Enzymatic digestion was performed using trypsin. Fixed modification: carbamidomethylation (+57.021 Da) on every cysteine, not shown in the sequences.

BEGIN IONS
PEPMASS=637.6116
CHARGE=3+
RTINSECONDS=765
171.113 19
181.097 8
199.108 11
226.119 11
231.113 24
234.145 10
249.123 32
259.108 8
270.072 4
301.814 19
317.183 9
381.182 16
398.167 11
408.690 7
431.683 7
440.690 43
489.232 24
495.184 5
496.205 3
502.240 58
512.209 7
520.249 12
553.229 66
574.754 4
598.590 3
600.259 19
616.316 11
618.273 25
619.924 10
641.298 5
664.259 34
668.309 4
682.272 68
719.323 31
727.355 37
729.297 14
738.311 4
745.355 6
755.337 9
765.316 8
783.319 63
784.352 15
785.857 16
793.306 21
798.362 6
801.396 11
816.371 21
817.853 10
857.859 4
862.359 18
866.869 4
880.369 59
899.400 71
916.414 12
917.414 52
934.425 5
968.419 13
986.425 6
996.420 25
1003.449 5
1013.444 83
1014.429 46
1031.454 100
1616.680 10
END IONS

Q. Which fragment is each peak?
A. 234.145 y2 +SK; 381.182 y3 +M(ox); 496.205 y4 +D; 553.229 y5 +G; 682.272 y6 +E; 783.319 y7 +T; 880.369 y8 +P; 440.690 y8 2+; 817.853 y15 2+; 520.249 b4; 745.355 b6 +PQ; 917.414 b8 +GD; 1031.454 b9 +N; 317.183 y3-CH4SO; 489.232 y5-CH4SO; 618.273 y6-CH4SO; 664.259 y6-H2O; 719.323 y7-CH4SO; 765.316 y7-H2O; 816.371 y8-CH4SO; 862.359 y8-H2O; 408.690 y8-CH4SO 2+; 431.683 y8-H2O 2+; 1616.680 y15-H2O; 785.857 y15-CH4SO 2+; 259.108 b2-H2O; 502.240 b4-H2O; 727.355 b6-H2O; 899.400 b8-H2O; 1013.444 b9-H2O; 1014.429 b9-NH3; 249.123 a2; 171.113 int PT-CO; 181.097 int PT-H2O; 199.108 int PT; 226.119 int PQ; 398.167 int PQGD; 512.209 int PQGDN

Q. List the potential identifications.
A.
1. EFSRPQGDNPTEGDM(ox)SK - 99%